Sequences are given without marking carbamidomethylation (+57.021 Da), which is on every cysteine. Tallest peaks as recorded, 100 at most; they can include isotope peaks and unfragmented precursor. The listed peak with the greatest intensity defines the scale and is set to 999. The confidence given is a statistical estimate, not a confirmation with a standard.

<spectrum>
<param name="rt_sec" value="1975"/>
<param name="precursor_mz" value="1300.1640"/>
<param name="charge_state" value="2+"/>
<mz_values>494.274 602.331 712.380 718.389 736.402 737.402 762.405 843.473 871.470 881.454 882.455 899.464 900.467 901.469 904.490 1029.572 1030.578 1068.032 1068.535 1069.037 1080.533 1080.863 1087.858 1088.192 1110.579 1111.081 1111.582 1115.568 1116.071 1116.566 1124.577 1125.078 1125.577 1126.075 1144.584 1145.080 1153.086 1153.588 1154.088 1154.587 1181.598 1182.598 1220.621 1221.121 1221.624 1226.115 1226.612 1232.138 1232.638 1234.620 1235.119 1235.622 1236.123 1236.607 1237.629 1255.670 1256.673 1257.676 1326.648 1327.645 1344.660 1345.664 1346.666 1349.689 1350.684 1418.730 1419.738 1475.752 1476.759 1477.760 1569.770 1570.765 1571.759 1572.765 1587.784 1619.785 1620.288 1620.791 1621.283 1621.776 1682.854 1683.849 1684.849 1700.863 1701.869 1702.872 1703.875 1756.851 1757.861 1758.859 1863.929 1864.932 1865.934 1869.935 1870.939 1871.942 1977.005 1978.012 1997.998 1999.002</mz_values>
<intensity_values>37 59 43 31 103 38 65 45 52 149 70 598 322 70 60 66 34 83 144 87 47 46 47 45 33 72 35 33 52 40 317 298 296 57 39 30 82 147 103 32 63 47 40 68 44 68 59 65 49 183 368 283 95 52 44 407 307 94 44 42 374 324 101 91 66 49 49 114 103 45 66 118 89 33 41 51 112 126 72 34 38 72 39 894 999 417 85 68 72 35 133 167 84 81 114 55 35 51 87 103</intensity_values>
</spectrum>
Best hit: HKLDELYPQGYPESVIQHLGYL (prob. 0.99)
Chemical formula: C121H179N29O35
Calculated monoisotopic mass: 2598.3118 Da
Mass error: +0.6 ppm
Explained intensity: 85%
Cleavages seen: 14 of 21
Organism: Homo sapiens
Peptide ends: one end was not made by the enzyme
Residues the ladder does not order: H1-D4, P8-Q9, P12-E13, S14-V15, L19-G20
Peaks accounted for: 1701.869 = y15 iso1, 1700.863 = y15, 899.464 = b7, 1702.872 = y15 iso2, 1255.670 = y11, 1344.660 = b11, 1235.119 = b21^2+ iso1, 1345.664 = b11 iso1, 900.467 = b7 iso1, 1124.577 = b9, 1256.673 = y11 iso1, 1125.577 = b9 iso1, 1235.622 = b21^2+ iso2, 1234.620 = b21^2+, 1864.932 = y16 iso1, 881.454 = b7-H2O, 1153.588 = b20^2+ iso1, 1068.535 = b18^2+ iso1, 1863.929 = y16, 1570.765 = b13, 1870.939 = b16 iso1, 1475.752 = y13, 1476.759 = y13 iso1, 736.402 = b6, 1154.088 = b20^2+ iso2, 1999.002 = b17 iso1, 1346.666 = b11 iso2, 1236.123 = b21^2+ iso3, 1257.676 = y11 iso2, 1571.759 = b13 iso1, 1997.998 = b17, 1069.037 = b18^2+ iso2, 1703.875 = y15 iso3, 1865.934 = y16 iso2, 1068.032 = b18^2+, 1153.086 = b20^2+, 1869.935 = b16, 1683.849 = y15-NH3, 1757.861 = b15 iso1, 882.455 = b7-H2O iso1, 901.469 = b7 iso2, 1226.115 = b21-NH3^2+, 1756.851 = b15, 1029.572 = y9, 1181.598 = b10, 1226.612 = b21-NH3^2+ iso1, 602.331 = y5, 1871.942 = b16 iso2, 871.470 = a7, 1116.071 = b19-NH3^2+, 1978.012 = y17 iso1, 1419.738 = y12 iso1, 1418.730 = y12, 1182.598 = b10 iso1, 843.473 = y7, 1477.760 = y13 iso2, 1326.648 = b11-H2O, 1327.645 = b11-H2O iso1, 1116.566 = b19-NH3^2+ iso1, 1684.849 = y15-NH3 iso1, 1144.584 = b20-NH3^2+, 737.402 = b6 iso1, 1682.854 = y15-H2O, 494.274 = b4, 1758.859 = b15 iso2, 1977.005 = y17, 1030.578 = y9 iso1, 1115.568 = b19-H2O^2+, 1572.765 = b13 iso2, 1154.587 = b20^2+ iso3, 718.389 = b6-H2O, 1145.080 = b20-NH3^2+ iso1

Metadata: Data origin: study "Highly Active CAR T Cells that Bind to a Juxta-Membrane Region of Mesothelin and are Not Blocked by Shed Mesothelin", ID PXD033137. organism=Homo sapiens. Protease used: trypsin. Spectrometer: Orbitrap Fusion.